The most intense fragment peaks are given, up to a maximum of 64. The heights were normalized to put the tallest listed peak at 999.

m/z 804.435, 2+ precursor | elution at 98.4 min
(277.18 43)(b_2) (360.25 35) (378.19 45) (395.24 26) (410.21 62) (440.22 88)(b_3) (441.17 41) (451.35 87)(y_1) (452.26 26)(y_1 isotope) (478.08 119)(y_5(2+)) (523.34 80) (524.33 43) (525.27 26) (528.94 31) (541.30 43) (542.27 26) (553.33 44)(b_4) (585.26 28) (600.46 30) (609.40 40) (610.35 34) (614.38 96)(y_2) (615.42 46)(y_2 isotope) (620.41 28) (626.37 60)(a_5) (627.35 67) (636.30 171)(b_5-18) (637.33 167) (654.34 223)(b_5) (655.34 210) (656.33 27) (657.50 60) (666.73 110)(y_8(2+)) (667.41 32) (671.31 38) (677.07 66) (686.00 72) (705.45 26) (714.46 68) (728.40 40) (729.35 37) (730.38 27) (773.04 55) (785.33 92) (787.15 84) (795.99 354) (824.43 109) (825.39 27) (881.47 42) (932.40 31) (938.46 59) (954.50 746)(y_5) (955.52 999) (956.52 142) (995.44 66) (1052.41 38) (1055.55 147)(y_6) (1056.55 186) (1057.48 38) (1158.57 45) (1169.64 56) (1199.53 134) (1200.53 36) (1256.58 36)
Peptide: YLYLTPQDYK(+304.21) (prob. 0.99)
Modified residues: a TMTpro tag on K10 | Calculated mass: 1606.8568 Da | Cleavages seen: 6 of 9 | Protein: Acetyl-CoA carboxylase 1 (ACACA, Q13085) | Measured neutral mass: 1606.855 Da | Residues the ladder does not order: Y1-L2, P6-D8

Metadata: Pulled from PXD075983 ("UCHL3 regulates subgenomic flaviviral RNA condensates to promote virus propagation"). The sample originates from Homo sapiens. Sample conditions: strain: HEK293; material: streptavidin pulldown of cell lysate; extract: biotinylated proteins (BASU proximity labelling, streptavidin enrichment); mixed conditions: ZIKV sfRNA-BoxB or control RNA motif, Zika virus or mock infection. Proteolytic enzyme: trypsin. Instrument = Q Exactive HF; fragmentation = CID. Fragment m/z values are accurate only to about 0.5.